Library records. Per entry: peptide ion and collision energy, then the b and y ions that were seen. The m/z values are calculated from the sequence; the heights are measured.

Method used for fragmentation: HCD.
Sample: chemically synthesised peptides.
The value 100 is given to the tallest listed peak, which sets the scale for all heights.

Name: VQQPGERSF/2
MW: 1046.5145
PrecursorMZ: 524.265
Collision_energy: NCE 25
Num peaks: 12
166.086 1 y1
228.134 62 b2
253.118 2 y2
346.672 5 y6++
356.193 35 b3
409.219 3 y3
410.701 7 y7++
441.725 1 b8++
474.730 7 y8++
595.283 5 y5
692.336 100 y6
820.395 47 y7

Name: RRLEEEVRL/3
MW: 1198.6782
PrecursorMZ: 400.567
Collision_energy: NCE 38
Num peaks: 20
132.102 7 y1
157.108 22 b2++
213.650 1 b3++
278.172 22 b4++
288.203 15 y2
313.210 3 b2
342.693 36 b5++
387.271 44 y3
407.214 100 b6++
426.294 1 b3
456.749 16 b7++
516.314 24 y4
522.296 3 y8++
555.336 2 b4
645.357 20 y5
684.379 3 b5
774.399 17 y6
813.421 4 b6
887.483 4 y7
912.490 1 b7

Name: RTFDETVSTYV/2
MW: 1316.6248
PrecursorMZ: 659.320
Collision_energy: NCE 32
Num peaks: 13
118.086 9 y1
281.150 67 y2
325.151 3 b5++
375.674 8 b6++
425.209 7 b7++
468.725 5 b8++
520.251 31 b4
649.294 37 b5
750.342 100 b6
849.410 52 b7
936.442 31 b8
1037.490 72 b9
1200.553 14 b10

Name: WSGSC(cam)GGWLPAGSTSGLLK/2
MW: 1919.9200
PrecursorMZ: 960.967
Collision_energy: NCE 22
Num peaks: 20
147.113 5 y1
260.197 2 y2
418.172 1 b4
517.334 1 y5
578.203 2 b5
692.246 4 b7
762.436 6 y8
795.901 1 y16++
824.412 14 y17++
867.928 5 y18++
878.325 8 b8
930.525 100 y10
991.409 36 b9
1043.609 25 y11
1159.499 2 b11
1229.689 6 y12
1286.710 4 y13
1343.732 9 y14
1503.762 4 y15
1774.822 2 b18

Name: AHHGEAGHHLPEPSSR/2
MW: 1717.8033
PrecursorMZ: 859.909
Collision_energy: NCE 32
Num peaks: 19
209.103 17 b2
346.162 15 b3
446.236 41 y4
532.226 12 b5
603.263 12 b6
660.285 12 b7
672.331 80 y6
687.331 18 y13++
755.861 100 y14++
785.415 25 y7
797.344 9 b8
824.390 18 y15++
922.474 25 y8
934.403 21 b9
1047.487 32 b10
1116.554 13 y10
1187.592 20 y11
1273.582 14 b12
1373.656 34 y13

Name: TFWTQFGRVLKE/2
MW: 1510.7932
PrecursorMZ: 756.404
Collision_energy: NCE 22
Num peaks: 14
148.060 53 y1
249.123 25 b2
276.155 65 y2
435.203 25 b3
512.754 19 b8++
536.250 21 b4
562.288 32 b9++
632.346 100 y10++
682.877 54 b11++
701.430 33 y6
848.499 26 y7
1077.605 26 y9
1123.568 21 b9
1236.652 72 b10

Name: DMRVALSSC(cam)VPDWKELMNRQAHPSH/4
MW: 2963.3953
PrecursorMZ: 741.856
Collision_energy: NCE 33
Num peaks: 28
156.077 100 y1
243.109 9 y2
340.162 36 y3
387.202 6 b7++
403.176 2 b3
430.718 3 b8++
502.244 3 b4
545.272 6 y13+++
548.258 2 y5
573.281 6 b5
595.796 2 y10++
615.965 17 y15+++
648.988 2 y16+++
660.317 8 y11++
686.365 13 b6
724.365 8 y12++
773.397 8 b7
806.389 2 b20+++
817.404 12 y13++
823.395 5 b14++
860.429 12 b8
874.918 4 y14++
923.444 49 y15++
972.979 2 y16++
1020.460 15 b9
1119.529 7 b10
1319.627 2 y11
1331.608 3 b12

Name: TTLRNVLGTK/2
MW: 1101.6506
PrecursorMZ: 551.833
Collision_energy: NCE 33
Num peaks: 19
147.113 75 y1
203.103 11 b2
248.160 43 y2
305.182 76 y3
343.203 11 b6++
418.266 21 y4
428.256 4 b8++
450.785 7 y8++
472.288 12 b4
501.309 12 y9++
586.331 22 b5
631.377 7 y6
685.399 64 b6
787.478 7 y7
798.483 100 b7
855.505 98 b8
900.562 20 y8
956.552 53 b9
1001.610 4 y9

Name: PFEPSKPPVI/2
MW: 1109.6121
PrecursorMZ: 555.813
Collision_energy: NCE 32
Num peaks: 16
132.102 6 y1
245.128 46 b2
328.223 5 y3
369.231 6 y7++
374.171 27 b3
392.205 2 b7++
425.276 100 y4
440.732 3 b8++
490.266 5 b9++
553.371 7 y5
640.403 3 y6
686.351 4 b6
737.456 39 y7
783.404 2 b7
866.498 8 y8
1013.567 5 y9

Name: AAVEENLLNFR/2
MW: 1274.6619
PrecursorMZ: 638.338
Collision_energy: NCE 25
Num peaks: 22
143.081 27 b2
175.119 13 y1
242.150 51 b3
322.187 35 y2
371.193 26 b4
436.230 79 y3
453.246 2 y7++
500.235 15 b5
517.767 10 y8++
549.314 91 y4
567.301 54 y9++
602.820 6 y10++
614.278 8 b6
662.398 31 y5
727.362 19 b7
776.441 66 y6
840.446 8 b8
905.484 88 y7
954.489 3 b9
1034.526 100 y8
1101.557 2 b10
1133.595 19 y9

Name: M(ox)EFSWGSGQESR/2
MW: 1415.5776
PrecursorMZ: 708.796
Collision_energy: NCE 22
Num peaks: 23
175.119 4 y1
262.151 10 y2
277.085 43 b2
391.194 8 y3
424.154 50 b3
453.707 3 y8++
511.186 22 b4
519.252 4 y4
570.757 7 y10++
576.274 18 y5
635.278 2 y11++
663.306 21 y6
697.265 13 b5
720.327 100 y7
754.286 5 b6
841.319 5 b7
906.406 49 y8
993.438 69 y9
1026.399 3 b9
1140.507 47 y10
1155.441 5 b10
1242.473 1 b11
1269.549 3 y11

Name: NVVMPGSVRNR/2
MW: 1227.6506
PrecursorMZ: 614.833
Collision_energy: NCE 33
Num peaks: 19
175.119 18 y1
214.119 100 b2
289.162 5 y2
313.187 92 b3
393.222 46 y7++
444.228 5 b4
445.263 2 y3
458.743 26 y8++
508.277 34 y9++
544.331 1 y4
557.811 11 y10++
598.302 1 b6
631.363 2 y5
688.385 4 y6
785.438 65 y7
916.478 22 y8
940.503 2 b9
1015.547 16 y9
1054.546 4 b10

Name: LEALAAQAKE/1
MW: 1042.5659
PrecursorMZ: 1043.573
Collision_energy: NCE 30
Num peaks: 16
243.134 30 b2
276.155 29 y2
314.171 100 b3
347.193 26 y3
427.255 32 b4
475.251 44 y4
498.292 49 b5
546.288 63 y5
569.329 49 b6
617.325 39 y6
697.388 31 b7
730.409 16 y7
768.425 26 b8
801.446 23 y8
896.520 7 b9
930.489 3 y9